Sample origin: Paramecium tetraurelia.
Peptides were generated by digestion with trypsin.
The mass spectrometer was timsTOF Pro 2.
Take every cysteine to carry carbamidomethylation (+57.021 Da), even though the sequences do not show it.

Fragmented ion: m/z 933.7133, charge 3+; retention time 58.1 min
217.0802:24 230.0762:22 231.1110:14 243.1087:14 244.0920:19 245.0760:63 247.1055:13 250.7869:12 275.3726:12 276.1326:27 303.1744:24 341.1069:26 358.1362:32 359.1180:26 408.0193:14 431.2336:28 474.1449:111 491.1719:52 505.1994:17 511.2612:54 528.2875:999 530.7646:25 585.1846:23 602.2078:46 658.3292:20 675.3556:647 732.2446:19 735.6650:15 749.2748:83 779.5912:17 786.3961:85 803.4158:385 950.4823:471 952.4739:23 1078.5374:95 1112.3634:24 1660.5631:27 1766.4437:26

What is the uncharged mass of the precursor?
By the relation M = (m/z − 1.00728) × 3, M is 2798.118 Da.

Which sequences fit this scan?
DENDQFNDNNGNDDNQFQFPQQR 99%

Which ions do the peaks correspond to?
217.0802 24 a2
230.0762 22 int. ND
231.1110 14 ?
243.1087 14 int. NQ
244.0920 19 int. EN
245.0760 63 b2
247.1055 13 ?
250.7869 12 ?
275.3726 12 ?
276.1326 27 int. QF
303.1744 24 y2
341.1069 26 b3-H2O
358.1362 32 int. NDQ
359.1180 26 b3
408.0193 14 ?
431.2336 28 y3
474.1449 111 b4
491.1719 52 ?
505.1994 17 int. NDQF
511.2612 54 y4-NH3
528.2875 999 y4
530.7646 25 ?
585.1846 23 b5-NH3
602.2078 46 b5
658.3292 20 y5-NH3
675.3556 647 y5
732.2446 19 b6-NH3
735.6650 15 ?
749.2748 83 b6
779.5912 17 ?
786.3961 85 y6-NH3
803.4158 385 y6
950.4823 471 y7
952.4739 23 ?
1078.5374 95 y8
1112.3634 24 ?
1660.5631 27 ?
1766.4437 26 ?

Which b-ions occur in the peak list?
b2, b3, b4, b5 and b6.

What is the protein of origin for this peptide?
PiggyBac transposable element-derived protein domain-containing protein (GSPATT00016627001, A0DFJ7), residues 892 to 914.

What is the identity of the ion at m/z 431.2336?
Identity of m/z 431.2336: y3 - the last 3 residues (QQR), charge 1+.